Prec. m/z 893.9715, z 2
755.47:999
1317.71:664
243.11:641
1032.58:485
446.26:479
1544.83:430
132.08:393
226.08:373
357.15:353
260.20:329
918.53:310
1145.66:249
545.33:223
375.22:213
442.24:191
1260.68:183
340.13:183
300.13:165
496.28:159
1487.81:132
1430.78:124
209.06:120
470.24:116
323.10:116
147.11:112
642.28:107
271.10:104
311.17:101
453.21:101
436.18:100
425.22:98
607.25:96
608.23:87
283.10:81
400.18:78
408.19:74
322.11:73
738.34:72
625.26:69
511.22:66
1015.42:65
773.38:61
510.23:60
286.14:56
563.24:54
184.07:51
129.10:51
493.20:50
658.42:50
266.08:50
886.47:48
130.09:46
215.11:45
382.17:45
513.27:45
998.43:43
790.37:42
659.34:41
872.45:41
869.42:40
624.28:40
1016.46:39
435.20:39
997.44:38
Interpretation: NQGGLGDINYPLVADLK
Probability: 0.99
Lower-ranked matches: n/a
Mods: none; Calculated mass: 1785.9261 Da; Precursor mass error: +1.3 ppm; Bonds covered: 14 of 16; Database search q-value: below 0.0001; Order not shown by the fragments: N1-Q2, P11-L12
Peak assignments: [(129.10, "y1-18"), (130.09, "y1-17"), (147.11, "y1"), (215.11, "a2"), (226.08, "b2-17"), (243.11, "b2"), (260.20, "y2"), (283.10, "b3-17"), (286.14, "internal LGD"), (300.13, "b3"), (340.13, "b4-17"), (357.15, "b4"), (375.22, "y3"), (400.18, "internal GDIN"), (442.24, "a5"), (446.26, "y4"), (453.21, "b5-17"), (470.24, "b5"), (496.28, "internal PLVAD"), (510.23, "b6-17"), (545.33, "y5"), (624.28, "b7-18"), (625.26, "b7-17"), (642.28, "b7"), (738.34, "b8-17"), (755.47, "y7"), (869.42, "b9"), (918.53, "y8"), (1032.58, "y9"), (1145.66, "y10"), (1260.68, "y11"), (1317.71, "y12"), (1430.78, "y13"), (1487.81, "y14"), (1544.83, "y15")]

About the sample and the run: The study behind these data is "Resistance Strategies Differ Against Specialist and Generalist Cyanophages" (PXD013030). Digested with trypsin. MS instrument: Q Exactive | fragmentation: HCD.